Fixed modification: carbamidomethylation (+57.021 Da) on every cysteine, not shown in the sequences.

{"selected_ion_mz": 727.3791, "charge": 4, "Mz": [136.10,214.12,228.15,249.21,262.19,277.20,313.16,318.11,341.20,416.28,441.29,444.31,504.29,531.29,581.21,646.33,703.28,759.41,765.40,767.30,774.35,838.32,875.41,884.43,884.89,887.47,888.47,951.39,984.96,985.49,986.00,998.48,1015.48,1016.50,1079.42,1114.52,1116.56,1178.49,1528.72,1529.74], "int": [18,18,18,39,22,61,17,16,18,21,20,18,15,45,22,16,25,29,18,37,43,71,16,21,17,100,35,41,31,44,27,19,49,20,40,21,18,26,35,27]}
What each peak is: b_3 (214.12), y_3 (416.28), y_8²⁺ (444.31), y_4 (531.29), y_5 (646.33), y_6 (759.41), y_14²⁺ (765.40), y_8 (887.47), y_8 13C (888.47), y_18²⁺ (985.49), y_9-NH3 (998.48), y_9 (1015.48), y_9 13C (1016.50), y_20-NH3²⁺ or y_20-H2O²⁺ (1114.52), y_10 (1116.56), y_14 (1528.72), y_14 13C (1529.74)
Interpretation: GGVTSFLEM(+15.99)PNTKPLTTTQGALDDKLR (prob. 90%)
Calculated monoisotopic mass: 2905.4855 Da; Intensity explained: 45%; Backbone bonds with an ion: 10 of 26; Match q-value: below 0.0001; Protein: Dihydroorotase, multifunctional complex type (Tery_2177, Q113B6); Taxon: Trichodesmium erythraeum; Precursor neutral mass: 2905.487 Da

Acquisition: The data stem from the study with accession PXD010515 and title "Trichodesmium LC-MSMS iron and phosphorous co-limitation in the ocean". The analysed material came from Trichodesmium erythraeum IMS101. The protease used was trypsin. Mass spectrometer: Orbitrap Fusion. Fragments were measured at unit resolution, so match them within 0.5 m/z.